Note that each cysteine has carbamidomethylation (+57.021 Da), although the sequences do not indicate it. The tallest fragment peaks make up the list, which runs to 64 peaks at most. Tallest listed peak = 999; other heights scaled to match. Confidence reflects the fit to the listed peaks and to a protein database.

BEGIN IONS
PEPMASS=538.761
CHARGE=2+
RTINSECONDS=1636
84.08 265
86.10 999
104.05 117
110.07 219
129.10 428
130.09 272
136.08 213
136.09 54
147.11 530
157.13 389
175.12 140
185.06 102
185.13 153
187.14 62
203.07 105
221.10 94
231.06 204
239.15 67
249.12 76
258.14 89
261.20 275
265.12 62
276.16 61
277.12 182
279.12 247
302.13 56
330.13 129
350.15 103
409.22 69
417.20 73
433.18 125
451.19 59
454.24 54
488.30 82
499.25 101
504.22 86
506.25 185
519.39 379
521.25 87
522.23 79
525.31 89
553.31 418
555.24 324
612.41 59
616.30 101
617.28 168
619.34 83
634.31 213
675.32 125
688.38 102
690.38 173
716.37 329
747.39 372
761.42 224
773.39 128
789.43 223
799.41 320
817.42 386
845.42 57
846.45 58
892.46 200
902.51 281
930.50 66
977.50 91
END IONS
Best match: DDVIQTEEK (99%)
Molecular formula: C44H73N11O20
Backbone bonds with an ion: 6 of 8
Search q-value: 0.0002
Observed mass: 1075.507 Da
Residues whose order the peaks leave open: T6-E7
Peak assignments: 84.08 -> immonium K-NH3; 86.10 -> immonium L/I; 129.10 -> y1-H2O+; 130.09 -> y1-NH3+; 147.11 -> y1+; 203.07 -> a2+; 231.06 -> b2+; 258.14 -> y2-H2O+; 276.16 -> y2+; 302.13 -> a3+; 330.13 -> b3+; 506.25 -> y4+; 616.30 -> y5-H2O+; 617.28 -> y5-NH3+; 634.31 -> y5+; 747.39 -> y6+; 846.45 -> y7+
Further peaks fit a co-eluting peptide: AIMAANSAVTK (2+), giving 185.13 -> b2+; 619.34 -> y6+; 690.38 -> y7+; 761.42 -> y8+; 892.46 -> y9+

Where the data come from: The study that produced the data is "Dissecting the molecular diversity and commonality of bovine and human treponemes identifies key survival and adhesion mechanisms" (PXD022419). The sample: organism: Treponema phagedenis; material: cell pellet. The enzyme used for digestion was trypsin. The experiment used Q Exactive as its mass spectrometer.